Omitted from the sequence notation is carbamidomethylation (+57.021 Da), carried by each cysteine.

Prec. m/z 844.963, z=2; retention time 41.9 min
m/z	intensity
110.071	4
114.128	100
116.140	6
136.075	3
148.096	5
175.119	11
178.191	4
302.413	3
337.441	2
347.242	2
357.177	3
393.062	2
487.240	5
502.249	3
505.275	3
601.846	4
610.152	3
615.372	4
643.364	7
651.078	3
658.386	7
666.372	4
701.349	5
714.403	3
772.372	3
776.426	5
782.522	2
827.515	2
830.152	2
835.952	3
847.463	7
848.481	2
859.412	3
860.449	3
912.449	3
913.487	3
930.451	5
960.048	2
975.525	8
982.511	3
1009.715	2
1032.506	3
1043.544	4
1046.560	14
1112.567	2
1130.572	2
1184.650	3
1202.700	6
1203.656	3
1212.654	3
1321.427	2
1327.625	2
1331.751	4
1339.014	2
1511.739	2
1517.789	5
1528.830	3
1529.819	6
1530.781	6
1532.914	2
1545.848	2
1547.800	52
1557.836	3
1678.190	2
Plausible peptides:
* (+28.03)-LSEEK(+28.03)AQASAISVGSR (90%)
Elemental formula: C71H125N21O26 | Theoretical neutral mass: 1687.9105 Da | Intensity explained: 65% | Backbone bonds with an ion: 9 of 15 | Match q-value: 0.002 | Protein: Tubulin-folding cofactor B (Tbcb, Q9D1E6) | Protein's organism: Mus musculus | Order not shown by the fragments: S2-E3, S9-I11, S12-S15
Assigned peaks: 114.128 -> a1, 175.119 -> y1, 487.240 -> b4, 502.249 -> internal SEEK(+28.03), 505.275 -> y5, 601.846 -> y12(2+), 615.372 -> a5, 643.364 -> b5, 666.372 -> y13(2+), 714.403 -> b6, 776.426 -> y8, 835.952 -> p-18(2+), 847.463 -> y9, 913.487 -> b8, 975.525 -> y10, 982.511 -> b9-18, 1046.560 -> y11, 1184.650 -> b11, 1202.700 -> y12, 1530.781 -> y15-17, 1547.800 -> y15

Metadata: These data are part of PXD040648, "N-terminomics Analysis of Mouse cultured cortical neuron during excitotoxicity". The sample was obtained from Mus musculus. The proteins had been digested by trypsin. Fragment spectra were generated by HCD and measured on LTQ Orbitrap.